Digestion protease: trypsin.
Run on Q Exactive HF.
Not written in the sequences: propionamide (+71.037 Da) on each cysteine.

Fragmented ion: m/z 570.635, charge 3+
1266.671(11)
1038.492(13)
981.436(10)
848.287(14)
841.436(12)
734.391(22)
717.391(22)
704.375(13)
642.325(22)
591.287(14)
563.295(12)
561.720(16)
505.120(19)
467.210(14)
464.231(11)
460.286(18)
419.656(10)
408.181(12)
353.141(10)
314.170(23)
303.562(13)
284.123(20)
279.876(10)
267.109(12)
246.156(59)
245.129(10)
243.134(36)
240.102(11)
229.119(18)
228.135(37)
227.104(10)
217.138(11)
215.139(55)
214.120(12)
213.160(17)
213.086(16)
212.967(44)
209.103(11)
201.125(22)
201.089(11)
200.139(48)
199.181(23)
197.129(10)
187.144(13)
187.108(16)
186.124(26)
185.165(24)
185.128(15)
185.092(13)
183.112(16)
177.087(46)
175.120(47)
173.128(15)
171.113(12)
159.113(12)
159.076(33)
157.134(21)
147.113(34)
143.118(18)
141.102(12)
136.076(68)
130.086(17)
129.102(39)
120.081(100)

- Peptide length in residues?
  15 amino acid residues.

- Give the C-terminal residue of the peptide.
  It is arginine (R).

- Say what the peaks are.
  175.120 y1 | 215.139 a2 | 243.134 b2 | 246.156 y2 | 314.170 b3 | 591.287 y5 | 642.325 y11^2 | 704.375 y6 | 734.391 y13^2 | 841.436 y7

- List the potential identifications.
  LEALIAEEHLMVDAR
Est. probability: 0.99
Alternatives: none in contention

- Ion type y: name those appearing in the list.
  y1, y2, y5, y6, y7, y11 and y13.

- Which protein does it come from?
  Nudix hydrolase 5 (NUDT5, A0ABI0NQX7), residues 181 to 195.